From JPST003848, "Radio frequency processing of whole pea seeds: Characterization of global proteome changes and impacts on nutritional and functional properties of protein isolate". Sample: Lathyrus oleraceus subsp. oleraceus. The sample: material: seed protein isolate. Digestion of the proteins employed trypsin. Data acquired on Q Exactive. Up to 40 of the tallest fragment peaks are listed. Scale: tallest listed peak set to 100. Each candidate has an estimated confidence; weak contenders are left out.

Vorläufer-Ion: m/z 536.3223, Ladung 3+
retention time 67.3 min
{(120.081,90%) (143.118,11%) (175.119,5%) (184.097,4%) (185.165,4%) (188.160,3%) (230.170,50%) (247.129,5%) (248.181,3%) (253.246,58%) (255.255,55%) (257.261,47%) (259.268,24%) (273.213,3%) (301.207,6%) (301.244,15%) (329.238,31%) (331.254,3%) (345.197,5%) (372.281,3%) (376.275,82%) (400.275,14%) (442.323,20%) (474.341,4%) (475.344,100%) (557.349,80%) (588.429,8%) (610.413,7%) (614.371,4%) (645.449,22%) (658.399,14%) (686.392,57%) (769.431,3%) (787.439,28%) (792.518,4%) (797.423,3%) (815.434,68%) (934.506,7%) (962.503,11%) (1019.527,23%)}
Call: [+229.1629]-VLDEEFGIVK[+229.1629]
ID confidence: 99%
Modifications: a TMT 6/10/11-plex tag on the N-terminus and a TMT 6/10/11-plex tag on K10 | Calculated monoisotopic mass: 1605.9384 Da | Mass error: +4.2 ppm | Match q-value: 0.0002
Annotation: Imm-F = 120.081, intact tag = 230.170, a1 = 301.244, b1 = 329.238, y1 = 376.275, b2 = 442.323, y2 = 475.344, b3 = 557.349, y3 = 588.429, y4 = 645.449, a4 = 658.399, b4 = 686.392, a5 = 787.439, y5 = 792.518, b5-H2O = 797.423, b5 = 815.434, a6 = 934.506, b6 = 962.503, b7 = 1019.527